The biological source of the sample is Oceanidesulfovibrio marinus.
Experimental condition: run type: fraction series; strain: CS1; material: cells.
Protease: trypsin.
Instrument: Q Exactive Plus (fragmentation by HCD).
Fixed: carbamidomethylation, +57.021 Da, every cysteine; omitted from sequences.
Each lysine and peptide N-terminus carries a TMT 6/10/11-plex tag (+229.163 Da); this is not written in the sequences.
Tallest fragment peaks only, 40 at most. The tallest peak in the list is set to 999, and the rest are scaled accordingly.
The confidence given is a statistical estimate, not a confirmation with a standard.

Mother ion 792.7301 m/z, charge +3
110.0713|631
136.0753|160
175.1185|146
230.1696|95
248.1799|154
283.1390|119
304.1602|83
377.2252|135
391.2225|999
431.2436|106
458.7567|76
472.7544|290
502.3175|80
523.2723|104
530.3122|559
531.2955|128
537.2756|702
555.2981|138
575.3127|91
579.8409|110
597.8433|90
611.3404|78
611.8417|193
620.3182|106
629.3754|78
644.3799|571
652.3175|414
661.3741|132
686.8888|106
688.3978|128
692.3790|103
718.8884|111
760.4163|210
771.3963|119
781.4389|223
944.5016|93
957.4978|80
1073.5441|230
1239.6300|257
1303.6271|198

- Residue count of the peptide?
  The peptide has 19 residues.

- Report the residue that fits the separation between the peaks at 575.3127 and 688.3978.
  gap=113.0851; residue=leucine or isoleucine (L/I); residue mass=113.0841

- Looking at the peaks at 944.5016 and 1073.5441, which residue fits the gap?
  The gap comes to 129.0425. The residue that fits is glutamate (E), residue mass 129.0426.

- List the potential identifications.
  * TEALHYEPGQAM[Oxidation]DLASLER (high)

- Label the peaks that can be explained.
  imm(H): 110.0713
imm(Y): 136.0753
y1: 175.1185
whole tag: 230.1696
int PGQ: 283.1390
y2: 304.1602
b5(2+): 391.2225
b6(2+): 472.7544
b3: 531.2955
b7(2+): 537.2756
y5: 575.3127
y12-CH4SO(2+): 620.3182
b4: 644.3799
y12(2+): 652.3175
y6: 688.3978
precursor-CH4SO(3+): 771.3963
b5: 781.4389
b6: 944.5016
y9-CH4SO: 957.4978
b7: 1073.5441
y12-CH4SO: 1239.6300
y12: 1303.6271

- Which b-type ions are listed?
  b3, b4, b5, b6 and b7.

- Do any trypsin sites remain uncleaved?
  Count: 0.

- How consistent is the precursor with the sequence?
  From the calculated m/z, 792.7283, an error of +2.3 ppm follows.

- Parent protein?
  Alanine--glyoxylate aminotransferase family protein (E8L03_19255, A0ABX6NMI2), residues 112 to 130; it is shared, with other genes numbering 1.